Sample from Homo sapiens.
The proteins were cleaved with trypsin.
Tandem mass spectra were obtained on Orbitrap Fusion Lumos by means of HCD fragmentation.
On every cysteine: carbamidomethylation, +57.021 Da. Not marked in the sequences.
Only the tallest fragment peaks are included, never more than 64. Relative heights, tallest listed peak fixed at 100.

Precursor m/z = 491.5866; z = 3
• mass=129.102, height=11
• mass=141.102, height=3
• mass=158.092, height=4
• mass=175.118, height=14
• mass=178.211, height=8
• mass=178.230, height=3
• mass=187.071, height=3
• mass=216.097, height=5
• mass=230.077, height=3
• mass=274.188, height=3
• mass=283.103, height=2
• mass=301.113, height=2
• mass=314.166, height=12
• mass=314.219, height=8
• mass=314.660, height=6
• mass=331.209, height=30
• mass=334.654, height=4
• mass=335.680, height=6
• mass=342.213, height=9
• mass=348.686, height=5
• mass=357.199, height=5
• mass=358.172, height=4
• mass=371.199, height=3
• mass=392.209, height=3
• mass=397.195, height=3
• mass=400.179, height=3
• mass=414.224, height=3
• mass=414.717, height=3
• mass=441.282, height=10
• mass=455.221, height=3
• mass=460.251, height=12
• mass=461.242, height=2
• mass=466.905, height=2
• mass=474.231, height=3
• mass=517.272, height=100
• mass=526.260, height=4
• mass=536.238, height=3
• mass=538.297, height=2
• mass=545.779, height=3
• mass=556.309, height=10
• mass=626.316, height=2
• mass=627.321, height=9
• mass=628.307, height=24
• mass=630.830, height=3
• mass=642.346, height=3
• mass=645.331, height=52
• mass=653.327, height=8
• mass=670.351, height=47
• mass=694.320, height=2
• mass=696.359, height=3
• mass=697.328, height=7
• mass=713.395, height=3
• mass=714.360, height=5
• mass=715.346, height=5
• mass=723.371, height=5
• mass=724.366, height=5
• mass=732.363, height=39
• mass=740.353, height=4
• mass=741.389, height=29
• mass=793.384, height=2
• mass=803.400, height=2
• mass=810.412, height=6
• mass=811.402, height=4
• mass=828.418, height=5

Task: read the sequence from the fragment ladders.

The neutral mass of the precursor (m/z 491.5866, 3+) is 1471.738 Da.

Take water plus a proton (19.018) as the start and read the y series from the C-terminus:
y1 175.118: +156.100 = R
y2 274.188: +99.070 = V
y3 331.209: +57.021 = G
y4 460.251: +129.042 = E
y5 517.272: +57.021 = G
y6 645.331: +128.059 = Q
y7 732.363: +87.032 = S
y8 803.400: +71.037 = A
Delta mass, final y ion to intact peptide (MH+): 669.35 = an unread stretch

b ions, from the N-terminus, starting at a proton (1.007):
b ion 342.213: +341.206 = an unread stretch
b ion 441.282: +99.069 = V
b ion 556.309: +115.027 = D
b ion 670.351: +114.042 = N
b ion 741.389: +71.038 = A
b ion 828.418: +87.029 = S

What the steps support is [341.206 Da]VDNASQGEGVR; they leave the rest open.

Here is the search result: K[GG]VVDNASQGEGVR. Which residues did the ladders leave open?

The gap of 341.206 is K[GG]V, calculated 341.206.
Calculated mass 1471.738 Da; observed 1471.738 Da.

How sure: near certain, 99%
Fragment matches: 158.092 is y1-NH3 | 175.118 is y1 | 187.071 is int(GE) | 216.097 is int(SQ) | 230.077 is int(DN) | 274.188 is y2 | 301.113 is int(DNA) | 314.166 is y6-H2O^2 | 314.219 is a2 | 331.209 is y3 | 335.680 is b5^2 | 342.213 is b2 | 358.172 is y7-NH3^2 | 371.199 is b6^2 | 400.179 is int(VDNA) | 414.717 is b7^2 | 441.282 is b3 | 460.251 is y4 | 517.272 is y5 | 538.297 is b4-H2O | 556.309 is b4 | 627.321 is y6-H2O | 628.307 is y6-NH3 | 645.331 is y6 | 653.327 is b5-NH3 | 670.351 is b5 | 713.395 is a6 | 723.371 is b6-H2O | 724.366 is b6-NH3 | 732.363 is y7 | 741.389 is b6 | 803.400 is y8 | 810.412 is b7-H2O | 828.418 is b7